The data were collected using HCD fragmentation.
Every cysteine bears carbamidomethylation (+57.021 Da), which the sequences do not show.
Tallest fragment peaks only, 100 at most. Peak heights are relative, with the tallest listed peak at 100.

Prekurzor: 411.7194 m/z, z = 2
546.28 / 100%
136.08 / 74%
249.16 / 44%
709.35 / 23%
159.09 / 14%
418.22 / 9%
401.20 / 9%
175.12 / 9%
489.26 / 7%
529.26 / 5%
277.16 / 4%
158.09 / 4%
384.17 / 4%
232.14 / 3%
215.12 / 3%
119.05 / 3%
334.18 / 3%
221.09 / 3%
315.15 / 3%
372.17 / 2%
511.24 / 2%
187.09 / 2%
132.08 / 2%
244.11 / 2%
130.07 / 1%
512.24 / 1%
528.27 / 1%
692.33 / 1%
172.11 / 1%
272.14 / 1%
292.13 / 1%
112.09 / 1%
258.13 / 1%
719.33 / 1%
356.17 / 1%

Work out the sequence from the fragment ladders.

The precursor ion at m/z 411.7194 carries charge 2+, so its neutral mass is 821.424 Da.

y series | from C-terminus | start H2O + H+ (19.018):
y1 175.12: +156.10 = R
y2 232.14: +57.02 = G
y3 418.22: +186.08 = W
y4 489.26: +71.04 = A
y5 546.28: +57.02 = G
y6 709.35: +163.07 = Y
Step from the last y ion to MH+: 113.08 = L/I

b ladder, starting at 1.007 for a proton, read from the N-terminus:
b2 277.16: +276.15 = a gap consistent with L/I + Y
b3 334.18: +57.02 = G

Sequence matched: LYGAWGR (theoretical mass 821.418 Da). The masses do not tell L from I, so that choice is not read from the ladders.

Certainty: high
Assigned peaks: y1 175.12, y2 232.14, y3 418.22, y4 489.26, y5 546.28, y6 709.35, b2 277.16, b3 334.18, y1-17 158.09, y2-17 215.12, y3-17 401.20, y5-17 529.26, y6-17 692.33, a2 249.16, YG internal 221.09, WG internal 244.11, AW internal 258.13, YGA internal 292.13, GAW internal 315.15, GAWG internal 372.17, immonium R-17 112.09, immonium Y 136.08, immonium W 159.09